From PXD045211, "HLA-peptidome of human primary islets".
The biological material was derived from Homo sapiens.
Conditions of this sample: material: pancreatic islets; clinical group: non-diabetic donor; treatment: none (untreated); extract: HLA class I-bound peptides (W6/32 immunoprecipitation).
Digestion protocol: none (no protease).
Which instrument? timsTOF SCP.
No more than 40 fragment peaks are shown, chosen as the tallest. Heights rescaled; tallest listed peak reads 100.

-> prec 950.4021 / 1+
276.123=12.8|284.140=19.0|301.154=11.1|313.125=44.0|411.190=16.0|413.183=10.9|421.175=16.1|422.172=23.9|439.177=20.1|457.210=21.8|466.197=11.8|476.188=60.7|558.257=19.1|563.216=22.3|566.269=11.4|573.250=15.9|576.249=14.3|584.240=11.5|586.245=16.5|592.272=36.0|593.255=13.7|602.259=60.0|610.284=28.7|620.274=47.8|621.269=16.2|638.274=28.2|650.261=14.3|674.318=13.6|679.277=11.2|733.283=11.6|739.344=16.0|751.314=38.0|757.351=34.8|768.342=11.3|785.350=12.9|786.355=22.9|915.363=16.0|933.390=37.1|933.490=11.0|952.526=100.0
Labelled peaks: 276.123 (int. TSS) | 301.154 (b3) | 313.125 (y2) | 457.210 (b5-H2O) | 476.188 (y3) | 563.216 (y4) | 610.284 (a6) | 620.274 (b6-H2O) | 621.269 (b6-NH3) | 638.274 (b6) | 650.261 (y5) | 733.283 (y6-H2O) | 751.314 (y6) | 757.351 (a7) | 768.342 (b7-NH3) | 785.350 (b7) | 933.390 (prec-NH3)
First choice: AQTSSYFM[+15.9949]
Posterior probability: 99%
Theoretical neutral mass: 949.3851 Da
Error: +10.2 ppm
Explained intensity: 47%
Bond coverage: 6 of 7
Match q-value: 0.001
Source protein: Lithostathine-1-alpha (REG1A, P05451)
Organism: Homo sapiens
Neutral mass: 949.395 Da